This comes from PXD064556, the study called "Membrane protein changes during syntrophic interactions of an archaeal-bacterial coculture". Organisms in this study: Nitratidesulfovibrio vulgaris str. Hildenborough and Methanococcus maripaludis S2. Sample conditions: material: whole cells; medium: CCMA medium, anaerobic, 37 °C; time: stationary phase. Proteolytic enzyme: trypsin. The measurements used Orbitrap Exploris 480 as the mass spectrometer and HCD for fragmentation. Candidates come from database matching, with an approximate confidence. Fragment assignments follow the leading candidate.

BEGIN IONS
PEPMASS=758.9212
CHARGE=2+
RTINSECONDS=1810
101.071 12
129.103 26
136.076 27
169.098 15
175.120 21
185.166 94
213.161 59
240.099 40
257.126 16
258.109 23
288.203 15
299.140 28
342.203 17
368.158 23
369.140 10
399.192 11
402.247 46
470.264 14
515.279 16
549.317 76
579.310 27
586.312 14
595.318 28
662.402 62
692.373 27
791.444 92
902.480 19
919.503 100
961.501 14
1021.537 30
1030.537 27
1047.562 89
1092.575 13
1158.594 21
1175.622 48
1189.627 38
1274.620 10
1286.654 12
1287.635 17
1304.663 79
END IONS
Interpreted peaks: 919.503 is y7; 185.166 is a2; 791.444 is y6; 1047.562 is y8; 1304.663 is y10; 549.317 is y4; 662.402 is y5; 213.161 is b2; 1175.622 is y9; 402.247 is y3; 240.099 is internal EQ-H2O; 579.310 is y9-H2O++; 1030.537 is y8-NH3; 258.109 is internal EQ; 175.120 is y1; 1158.594 is y9-NH3; 902.480 is y7-NH3; 1287.635 is y10-NH3; 342.203 is b3; 515.279 is y8-H2O++; 257.126 is internal QQ; 288.203 is y2; 470.264 is b4; 1286.654 is y10-H2O; 101.071 is imm Q
Peptide call: LVEQQQELFNLR, fairly high
Chemical formula: C67H109N19O21
Mass error: +15.4 ppm
Matched intensity: 77%
Cleavages seen: 10 of 11
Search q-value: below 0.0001
From protein: Large ribosomal subunit protein uL29 (rpmC, Q72CH2)
Likely interfering peptide: YYPATEVSFSVPR (2+, m/z 758.38): 692.373 is y6; 1021.537 is y9; 1092.575 is y10; 1189.627 is y11